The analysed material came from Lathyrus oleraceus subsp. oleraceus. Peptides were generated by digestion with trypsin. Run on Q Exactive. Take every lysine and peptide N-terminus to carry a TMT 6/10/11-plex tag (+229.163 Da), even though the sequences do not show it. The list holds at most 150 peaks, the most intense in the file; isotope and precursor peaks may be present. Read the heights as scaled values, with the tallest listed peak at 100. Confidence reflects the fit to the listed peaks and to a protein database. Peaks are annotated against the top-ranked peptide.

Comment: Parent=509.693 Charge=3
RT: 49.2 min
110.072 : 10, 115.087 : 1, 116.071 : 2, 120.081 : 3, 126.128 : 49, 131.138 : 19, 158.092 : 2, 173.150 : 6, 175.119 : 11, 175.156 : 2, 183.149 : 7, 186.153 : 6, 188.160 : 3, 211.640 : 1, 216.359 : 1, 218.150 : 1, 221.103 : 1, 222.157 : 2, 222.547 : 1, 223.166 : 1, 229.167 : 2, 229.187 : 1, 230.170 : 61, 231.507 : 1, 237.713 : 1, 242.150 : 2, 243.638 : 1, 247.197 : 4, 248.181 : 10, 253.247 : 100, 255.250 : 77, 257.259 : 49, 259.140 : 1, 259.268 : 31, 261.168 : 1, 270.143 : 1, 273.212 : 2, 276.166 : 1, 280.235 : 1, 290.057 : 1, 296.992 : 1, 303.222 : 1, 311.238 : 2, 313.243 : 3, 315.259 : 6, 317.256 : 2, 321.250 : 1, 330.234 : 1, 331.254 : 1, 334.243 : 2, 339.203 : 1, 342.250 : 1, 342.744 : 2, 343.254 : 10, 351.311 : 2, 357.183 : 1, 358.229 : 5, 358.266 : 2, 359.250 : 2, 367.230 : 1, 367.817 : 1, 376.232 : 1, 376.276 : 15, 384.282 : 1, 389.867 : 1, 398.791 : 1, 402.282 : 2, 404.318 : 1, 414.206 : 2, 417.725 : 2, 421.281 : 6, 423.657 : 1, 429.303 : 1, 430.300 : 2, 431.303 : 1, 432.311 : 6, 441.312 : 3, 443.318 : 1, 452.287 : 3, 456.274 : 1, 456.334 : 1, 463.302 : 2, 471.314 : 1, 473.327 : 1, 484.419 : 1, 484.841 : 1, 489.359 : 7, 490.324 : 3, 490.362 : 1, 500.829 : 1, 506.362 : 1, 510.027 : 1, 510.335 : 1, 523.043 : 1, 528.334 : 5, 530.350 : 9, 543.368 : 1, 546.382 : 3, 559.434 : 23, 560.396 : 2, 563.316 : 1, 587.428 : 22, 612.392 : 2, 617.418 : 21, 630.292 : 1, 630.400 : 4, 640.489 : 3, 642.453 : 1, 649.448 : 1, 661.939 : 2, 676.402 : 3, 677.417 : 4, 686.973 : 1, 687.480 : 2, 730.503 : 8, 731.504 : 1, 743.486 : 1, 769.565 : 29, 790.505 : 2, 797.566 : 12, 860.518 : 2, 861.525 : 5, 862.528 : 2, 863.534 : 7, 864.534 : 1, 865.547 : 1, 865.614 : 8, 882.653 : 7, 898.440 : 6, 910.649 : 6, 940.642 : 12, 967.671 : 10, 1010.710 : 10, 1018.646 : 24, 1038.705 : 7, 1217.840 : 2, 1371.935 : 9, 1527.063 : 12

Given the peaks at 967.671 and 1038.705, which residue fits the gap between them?
The spacing of 71.034 matches alanine (A), whose residue mass is 71.037.

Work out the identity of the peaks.
376.276 is y1, 489.359 is y2, 560.396 is y3, 617.418 is y4, 730.503 is y5, 940.642 is y7, 587.428 is b1, 342.744 is b2^2, 797.566 is b3, 910.649 is b4, 967.671 is b5, 1038.705 is b6, 358.266 is y1-H2O, 359.250 is y1-NH3, 543.368 is y3-NH3, 559.434 is a1, 769.565 is a3, 882.653 is a4, 1010.710 is a6, 1527.063 is prec, 242.150 is IGA internal, 452.287 is PIIGA internal, 230.170 is intact tag, 126.128 is tag reporter, 131.138 is tag reporter, 490.362 is y2+i, 731.504 is y5+i

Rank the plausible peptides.
KPIIGAIK [99%]

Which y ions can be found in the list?
y1, y2, y3, y4, y5 and y7.

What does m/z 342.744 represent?
The peak at m/z 342.744 comes from b2^2, that is, the first 2 residues (KP), charge 2+.

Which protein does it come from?
Uncharacterized protein (KIW84_040849, A0A9D5AQC9, Pisum sativum), residues 100 to 107.